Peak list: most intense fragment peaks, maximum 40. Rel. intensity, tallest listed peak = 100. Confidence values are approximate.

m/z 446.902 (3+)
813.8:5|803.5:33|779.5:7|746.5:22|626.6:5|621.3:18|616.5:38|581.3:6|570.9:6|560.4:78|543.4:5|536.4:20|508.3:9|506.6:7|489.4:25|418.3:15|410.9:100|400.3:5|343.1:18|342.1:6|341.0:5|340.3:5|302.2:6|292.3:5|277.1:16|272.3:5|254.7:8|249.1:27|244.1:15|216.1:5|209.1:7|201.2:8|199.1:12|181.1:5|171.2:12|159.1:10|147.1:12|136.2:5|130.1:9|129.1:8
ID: PTEAHGWAALSAK (confidence 99%)
Mods: none
Chemical formula: C60H91N17O18
Calculated monoisotopic mass: 1337.6728 Da
Intensity explained: 53%
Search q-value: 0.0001
Identified fragments:
ion	m/z
y6	560.4
y8	803.5
y5	489.4
y7	746.5
b5	536.4
y12^2+	621.3
y4	418.3
a2	171.2
y1	147.1
b2	199.1
immonium W	159.1
y1-NH3	130.1
a5	508.3
y1-H2O	129.1
y2-NH3	201.2
b7	779.5
y10^2+	506.6
y11^2+	570.9
y6-NH3	543.4
y4-H2O	400.3
b2-H2O	181.1

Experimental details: organism=Leishmania donovani. Mid-log promastigotes lysed in SDS/urea buffer; S-Trap trypsin digestion or short-run SDS-PAGE in-gel digestion with trypsin or chymotrypsin; C18 desalting; nanoLC (180 min gradient, C18) on LTQ-Orbitrap Velos Pro, top-20 DDA with dynamic exclusion. Conditions of this sample: strain: HU3; material: promastigote cells; time: mid-logarithmic growth phase; medium: RPMI with 10% fetal bovine serum and hemin. The peptides come from proteins digested with trypsin. Instrument: LTQ Orbitrap Velos. Fragment m/z values are accurate only to about 0.5.